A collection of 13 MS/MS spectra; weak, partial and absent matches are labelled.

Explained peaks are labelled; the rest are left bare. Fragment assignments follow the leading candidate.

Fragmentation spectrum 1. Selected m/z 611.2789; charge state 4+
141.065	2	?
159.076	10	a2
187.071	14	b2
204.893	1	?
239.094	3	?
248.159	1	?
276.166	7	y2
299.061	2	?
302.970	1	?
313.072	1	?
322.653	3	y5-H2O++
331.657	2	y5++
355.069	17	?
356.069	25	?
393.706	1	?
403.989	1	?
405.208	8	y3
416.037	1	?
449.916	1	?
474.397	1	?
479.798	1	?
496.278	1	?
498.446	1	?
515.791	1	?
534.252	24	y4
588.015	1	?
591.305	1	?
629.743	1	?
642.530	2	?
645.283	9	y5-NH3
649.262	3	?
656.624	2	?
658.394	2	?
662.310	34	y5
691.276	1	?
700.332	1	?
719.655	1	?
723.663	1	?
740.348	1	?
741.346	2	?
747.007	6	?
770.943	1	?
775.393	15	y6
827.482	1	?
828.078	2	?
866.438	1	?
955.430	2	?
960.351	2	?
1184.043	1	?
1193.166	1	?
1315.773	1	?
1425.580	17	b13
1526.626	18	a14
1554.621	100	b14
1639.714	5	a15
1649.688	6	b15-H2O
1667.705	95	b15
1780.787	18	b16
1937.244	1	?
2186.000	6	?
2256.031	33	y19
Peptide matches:
1) DAASLESQLQDTQELLQEETR plus a calcium ion in place of two protons (+37.947 Da), site not determined, toss-up, 40%

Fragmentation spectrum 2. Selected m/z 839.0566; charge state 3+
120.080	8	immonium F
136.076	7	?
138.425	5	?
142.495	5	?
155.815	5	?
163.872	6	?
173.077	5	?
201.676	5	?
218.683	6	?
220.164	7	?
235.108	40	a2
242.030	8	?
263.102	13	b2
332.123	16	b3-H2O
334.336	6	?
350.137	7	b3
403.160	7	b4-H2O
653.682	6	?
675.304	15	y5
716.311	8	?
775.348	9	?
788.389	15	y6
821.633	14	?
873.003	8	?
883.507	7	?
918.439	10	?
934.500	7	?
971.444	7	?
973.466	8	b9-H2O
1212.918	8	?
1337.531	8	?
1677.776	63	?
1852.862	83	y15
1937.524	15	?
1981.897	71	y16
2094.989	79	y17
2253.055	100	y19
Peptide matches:
1) DFSALESQLQDTQELLQEENR plus a sodium ion in place of a proton (+21.982 Da), site not determined, toss-up, 40%

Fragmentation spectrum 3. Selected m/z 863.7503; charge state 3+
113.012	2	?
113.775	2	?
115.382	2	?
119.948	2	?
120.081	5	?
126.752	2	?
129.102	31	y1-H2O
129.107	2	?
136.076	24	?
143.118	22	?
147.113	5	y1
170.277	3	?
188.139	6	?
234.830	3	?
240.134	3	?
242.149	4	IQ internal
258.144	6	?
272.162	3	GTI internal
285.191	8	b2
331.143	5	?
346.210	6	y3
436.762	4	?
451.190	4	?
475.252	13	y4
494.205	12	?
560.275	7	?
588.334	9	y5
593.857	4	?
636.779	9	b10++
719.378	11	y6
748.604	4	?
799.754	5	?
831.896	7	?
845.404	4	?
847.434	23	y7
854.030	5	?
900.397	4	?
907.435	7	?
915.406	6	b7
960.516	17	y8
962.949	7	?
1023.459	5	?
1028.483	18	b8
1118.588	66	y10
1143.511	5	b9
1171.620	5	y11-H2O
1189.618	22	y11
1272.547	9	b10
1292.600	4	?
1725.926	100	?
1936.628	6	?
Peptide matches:
1) VK(+57.02)DQEEELDEQAGTIQMLEQAK, toss-up, 40%
2) (+57.02)-VKDQEEELDEQAGTIQMLEQAK, long shot, 25%

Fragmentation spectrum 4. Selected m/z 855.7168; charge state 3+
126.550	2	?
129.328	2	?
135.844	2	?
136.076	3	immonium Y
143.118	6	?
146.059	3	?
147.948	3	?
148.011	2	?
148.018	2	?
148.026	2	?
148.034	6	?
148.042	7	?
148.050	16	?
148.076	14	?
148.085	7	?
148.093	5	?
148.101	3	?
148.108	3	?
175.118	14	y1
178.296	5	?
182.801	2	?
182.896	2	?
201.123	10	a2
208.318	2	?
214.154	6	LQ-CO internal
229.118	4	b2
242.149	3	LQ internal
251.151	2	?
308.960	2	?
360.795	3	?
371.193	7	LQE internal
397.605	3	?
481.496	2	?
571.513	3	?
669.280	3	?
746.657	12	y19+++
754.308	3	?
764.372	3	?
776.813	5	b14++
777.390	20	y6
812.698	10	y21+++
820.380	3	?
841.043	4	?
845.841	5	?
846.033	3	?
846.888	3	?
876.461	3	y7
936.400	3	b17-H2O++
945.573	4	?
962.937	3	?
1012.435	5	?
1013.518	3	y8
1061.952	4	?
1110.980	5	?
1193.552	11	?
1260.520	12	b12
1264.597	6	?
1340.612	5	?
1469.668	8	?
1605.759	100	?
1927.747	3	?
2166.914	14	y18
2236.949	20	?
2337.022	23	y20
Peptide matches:
1) EVVAGSHELGQDYEHVTMLQER with a calcium ion in place of two protons (+37.947 Da) (unlocalised), toss-up, 40%

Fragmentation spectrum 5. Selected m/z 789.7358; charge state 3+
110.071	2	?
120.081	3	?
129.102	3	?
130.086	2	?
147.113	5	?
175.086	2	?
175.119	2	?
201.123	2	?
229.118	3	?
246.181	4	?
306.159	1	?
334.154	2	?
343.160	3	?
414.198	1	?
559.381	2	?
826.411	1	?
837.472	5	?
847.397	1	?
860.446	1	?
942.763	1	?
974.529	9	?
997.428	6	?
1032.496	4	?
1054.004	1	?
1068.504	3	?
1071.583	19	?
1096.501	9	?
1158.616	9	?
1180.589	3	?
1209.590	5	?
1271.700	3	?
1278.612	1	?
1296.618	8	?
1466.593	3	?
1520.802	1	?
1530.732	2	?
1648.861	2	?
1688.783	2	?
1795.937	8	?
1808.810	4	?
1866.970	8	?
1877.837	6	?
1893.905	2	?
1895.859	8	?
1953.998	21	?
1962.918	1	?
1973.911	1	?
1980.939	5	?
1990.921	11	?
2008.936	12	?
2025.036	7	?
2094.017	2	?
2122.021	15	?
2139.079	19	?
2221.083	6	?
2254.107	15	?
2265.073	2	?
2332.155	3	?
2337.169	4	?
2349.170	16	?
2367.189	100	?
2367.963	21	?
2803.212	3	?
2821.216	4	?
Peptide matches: unassigned

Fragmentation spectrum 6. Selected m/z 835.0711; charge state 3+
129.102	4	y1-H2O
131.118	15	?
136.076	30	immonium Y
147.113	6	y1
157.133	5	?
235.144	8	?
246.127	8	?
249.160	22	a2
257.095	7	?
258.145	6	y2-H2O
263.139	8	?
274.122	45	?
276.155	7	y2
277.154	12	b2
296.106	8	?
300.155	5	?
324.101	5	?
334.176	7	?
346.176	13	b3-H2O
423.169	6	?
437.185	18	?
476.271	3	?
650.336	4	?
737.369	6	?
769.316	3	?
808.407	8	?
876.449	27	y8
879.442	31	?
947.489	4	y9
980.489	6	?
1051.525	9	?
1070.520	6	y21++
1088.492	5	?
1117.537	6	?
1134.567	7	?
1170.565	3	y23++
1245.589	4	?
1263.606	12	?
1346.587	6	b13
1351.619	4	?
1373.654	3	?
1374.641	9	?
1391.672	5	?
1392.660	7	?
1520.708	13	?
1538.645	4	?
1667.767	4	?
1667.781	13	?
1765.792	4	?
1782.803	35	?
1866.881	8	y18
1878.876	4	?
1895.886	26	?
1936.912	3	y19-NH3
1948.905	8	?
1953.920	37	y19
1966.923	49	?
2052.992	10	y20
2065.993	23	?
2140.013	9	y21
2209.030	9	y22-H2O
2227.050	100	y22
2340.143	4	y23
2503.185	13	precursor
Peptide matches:
1) YLSSVSSQETQGGPLAPMTGTIEK + a sodium ion in place of a proton (+21.982 Da) (site open), toss-up, 40%

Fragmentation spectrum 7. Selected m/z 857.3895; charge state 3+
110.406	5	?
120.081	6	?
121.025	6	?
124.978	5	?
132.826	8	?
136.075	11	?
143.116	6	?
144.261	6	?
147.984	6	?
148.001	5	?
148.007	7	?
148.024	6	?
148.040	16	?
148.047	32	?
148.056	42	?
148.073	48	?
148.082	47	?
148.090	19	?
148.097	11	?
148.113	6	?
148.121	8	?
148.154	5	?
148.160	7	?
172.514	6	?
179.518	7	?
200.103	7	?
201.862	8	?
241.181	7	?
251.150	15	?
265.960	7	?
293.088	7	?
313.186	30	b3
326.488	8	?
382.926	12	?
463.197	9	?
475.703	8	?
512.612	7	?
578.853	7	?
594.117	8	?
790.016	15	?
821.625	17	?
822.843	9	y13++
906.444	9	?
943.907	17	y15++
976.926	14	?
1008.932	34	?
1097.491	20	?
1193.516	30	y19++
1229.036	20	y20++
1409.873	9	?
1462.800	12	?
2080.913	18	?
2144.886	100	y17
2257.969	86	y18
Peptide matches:
1) IAQLEEELEEEQSNM(+15.99)ELLNDR + a sodium ion in place of a proton (+21.982 Da) (site open), long shot, 30%

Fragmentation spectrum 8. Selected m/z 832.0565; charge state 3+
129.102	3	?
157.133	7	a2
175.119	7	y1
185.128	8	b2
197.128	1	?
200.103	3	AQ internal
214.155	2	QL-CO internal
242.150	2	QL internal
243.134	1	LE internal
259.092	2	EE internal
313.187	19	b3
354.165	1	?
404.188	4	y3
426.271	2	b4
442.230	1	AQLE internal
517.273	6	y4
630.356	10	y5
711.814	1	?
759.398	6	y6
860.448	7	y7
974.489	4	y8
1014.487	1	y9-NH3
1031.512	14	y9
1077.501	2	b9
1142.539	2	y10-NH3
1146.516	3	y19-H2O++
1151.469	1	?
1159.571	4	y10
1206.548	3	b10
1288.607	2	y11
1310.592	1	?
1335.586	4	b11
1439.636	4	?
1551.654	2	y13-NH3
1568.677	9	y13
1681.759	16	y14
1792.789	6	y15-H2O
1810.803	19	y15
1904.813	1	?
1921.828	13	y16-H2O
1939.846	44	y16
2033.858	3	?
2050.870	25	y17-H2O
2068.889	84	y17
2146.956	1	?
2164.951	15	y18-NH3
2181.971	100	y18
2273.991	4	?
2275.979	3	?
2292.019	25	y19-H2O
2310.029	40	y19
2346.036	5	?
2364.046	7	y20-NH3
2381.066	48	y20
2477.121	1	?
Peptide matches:
1) IAQLEEELEEEQGNTELINDR + a sodium ion in place of a proton (+21.982 Da) (site open), very likely, 90%
Protein's organism: Homo sapiens

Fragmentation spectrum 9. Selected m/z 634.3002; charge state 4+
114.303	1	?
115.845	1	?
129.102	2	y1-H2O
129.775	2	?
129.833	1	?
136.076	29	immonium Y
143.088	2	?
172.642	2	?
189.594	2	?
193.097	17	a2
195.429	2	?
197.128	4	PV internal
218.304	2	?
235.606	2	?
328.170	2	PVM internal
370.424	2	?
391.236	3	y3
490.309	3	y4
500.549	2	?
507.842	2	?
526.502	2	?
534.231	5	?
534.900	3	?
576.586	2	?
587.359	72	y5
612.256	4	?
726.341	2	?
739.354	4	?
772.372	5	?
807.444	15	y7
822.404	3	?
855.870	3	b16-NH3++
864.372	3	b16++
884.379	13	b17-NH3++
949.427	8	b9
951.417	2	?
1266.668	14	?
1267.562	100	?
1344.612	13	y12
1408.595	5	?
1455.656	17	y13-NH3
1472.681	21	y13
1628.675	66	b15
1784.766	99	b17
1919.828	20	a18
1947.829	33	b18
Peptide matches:
1) GYVKDVDDGLQAAEEVGYPVMIK plus a calcium ion in place of two protons (+37.947 Da), site not determined, toss-up, 40%

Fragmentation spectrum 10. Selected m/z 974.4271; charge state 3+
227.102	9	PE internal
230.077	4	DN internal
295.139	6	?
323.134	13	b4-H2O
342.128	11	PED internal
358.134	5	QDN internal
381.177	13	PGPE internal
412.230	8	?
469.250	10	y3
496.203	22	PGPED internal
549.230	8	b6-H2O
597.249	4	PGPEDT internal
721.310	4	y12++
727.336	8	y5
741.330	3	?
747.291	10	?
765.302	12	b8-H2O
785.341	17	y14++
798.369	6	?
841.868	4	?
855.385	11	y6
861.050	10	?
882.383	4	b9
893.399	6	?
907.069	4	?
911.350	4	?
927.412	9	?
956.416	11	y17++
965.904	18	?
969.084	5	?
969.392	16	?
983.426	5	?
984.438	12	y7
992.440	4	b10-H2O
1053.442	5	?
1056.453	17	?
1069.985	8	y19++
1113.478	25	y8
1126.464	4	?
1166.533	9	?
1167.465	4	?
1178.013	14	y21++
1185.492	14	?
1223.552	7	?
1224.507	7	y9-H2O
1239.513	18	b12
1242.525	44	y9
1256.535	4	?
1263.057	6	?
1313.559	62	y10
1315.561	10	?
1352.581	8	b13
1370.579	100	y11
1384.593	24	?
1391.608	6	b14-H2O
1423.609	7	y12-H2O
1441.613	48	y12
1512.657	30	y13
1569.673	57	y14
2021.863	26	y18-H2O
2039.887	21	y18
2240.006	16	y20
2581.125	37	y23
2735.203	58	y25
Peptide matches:
1) EGPGPEDTVQDNLGAAGAEEEQEEH(+57.02)QK, toss-up, 45%
2) EGPGPEDTVQDNLGAAGAEEEQE(+57.02)EHQK, long shot, 10%
3) EGPGPEDTVQDNLGAAGAEEEQEE(+57.02)HQK, long shot, 10%

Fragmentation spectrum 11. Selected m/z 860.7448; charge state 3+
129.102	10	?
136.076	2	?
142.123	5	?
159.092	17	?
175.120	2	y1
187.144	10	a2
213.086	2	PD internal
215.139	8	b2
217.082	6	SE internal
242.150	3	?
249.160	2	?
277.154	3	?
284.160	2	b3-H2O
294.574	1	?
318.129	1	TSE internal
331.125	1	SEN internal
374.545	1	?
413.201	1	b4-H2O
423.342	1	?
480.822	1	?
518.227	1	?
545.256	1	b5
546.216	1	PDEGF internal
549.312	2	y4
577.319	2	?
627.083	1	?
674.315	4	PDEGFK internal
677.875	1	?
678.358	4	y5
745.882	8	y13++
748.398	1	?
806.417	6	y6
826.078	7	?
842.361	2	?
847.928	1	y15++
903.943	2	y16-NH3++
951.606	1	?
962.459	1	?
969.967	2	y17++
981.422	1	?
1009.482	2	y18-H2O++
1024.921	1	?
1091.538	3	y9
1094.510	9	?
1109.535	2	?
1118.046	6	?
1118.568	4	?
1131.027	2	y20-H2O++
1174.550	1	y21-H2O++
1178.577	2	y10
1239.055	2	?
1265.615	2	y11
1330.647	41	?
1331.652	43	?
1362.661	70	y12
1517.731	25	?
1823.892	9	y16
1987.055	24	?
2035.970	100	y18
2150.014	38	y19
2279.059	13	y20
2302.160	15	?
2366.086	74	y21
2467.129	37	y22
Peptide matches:
1) ITSENPDEGFKPSSGT(+27.99)VQELNFR, likely, 70%
2) ITSENPDEGFKPSS(+27.99)GTVQELNFR, long shot, 15%

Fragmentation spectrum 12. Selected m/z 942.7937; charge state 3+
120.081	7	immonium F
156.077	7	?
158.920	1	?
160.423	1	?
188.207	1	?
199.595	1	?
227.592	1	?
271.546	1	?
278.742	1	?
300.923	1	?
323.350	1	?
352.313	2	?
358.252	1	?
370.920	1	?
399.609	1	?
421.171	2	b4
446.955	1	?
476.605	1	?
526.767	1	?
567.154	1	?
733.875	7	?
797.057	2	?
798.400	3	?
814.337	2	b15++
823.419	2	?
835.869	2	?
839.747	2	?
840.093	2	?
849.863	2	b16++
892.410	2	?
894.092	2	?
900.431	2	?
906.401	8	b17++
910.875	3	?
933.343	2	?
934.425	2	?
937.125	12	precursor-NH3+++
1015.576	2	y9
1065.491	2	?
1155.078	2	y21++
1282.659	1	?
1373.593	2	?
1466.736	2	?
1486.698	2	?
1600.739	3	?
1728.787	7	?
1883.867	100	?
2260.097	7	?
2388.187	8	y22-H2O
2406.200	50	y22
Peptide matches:
1) SGFEPASLKEEVGEEAIVELVENGKK with a calcium ion in place of two protons (+37.947 Da) (unlocalised), toss-up, 40%

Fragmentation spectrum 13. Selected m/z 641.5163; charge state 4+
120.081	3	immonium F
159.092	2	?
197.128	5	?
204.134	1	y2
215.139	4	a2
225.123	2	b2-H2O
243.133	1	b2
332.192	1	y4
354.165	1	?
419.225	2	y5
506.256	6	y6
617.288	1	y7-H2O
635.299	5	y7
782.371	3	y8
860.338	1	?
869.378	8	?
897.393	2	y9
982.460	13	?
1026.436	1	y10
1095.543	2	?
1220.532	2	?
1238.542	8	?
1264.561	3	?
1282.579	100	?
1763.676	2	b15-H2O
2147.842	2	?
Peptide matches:
1) EIETYHNLLEGGQEDFESSGAGK and an iron(III) ion in place of three protons (+52.911 Da), position not fixed by the fragments, toss-up, 40%

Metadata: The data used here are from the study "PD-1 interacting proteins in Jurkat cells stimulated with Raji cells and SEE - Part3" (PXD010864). Sample species: Homo sapiens. Affinity purification-mass spectrometry of Twin-Strep-tagged PD-1 expressed in Jurkat T cells to define the PD-1 interactome after contact with Raji B cells, with or without PD-L1 and the superantigen SEE. Cells were lysed before or 2 and 5 min after contact, with untagged PD-1 Jurkat cells as specificity controls, in three biological replicates. The runs here are peak lists from data-dependent runs used for spectral library building. Proteolysis: trypsin. Mass spectrometer used: Orbitrap Fusion Lumos. Fragments with a clear isotope pattern were recalculated as singly charged ions.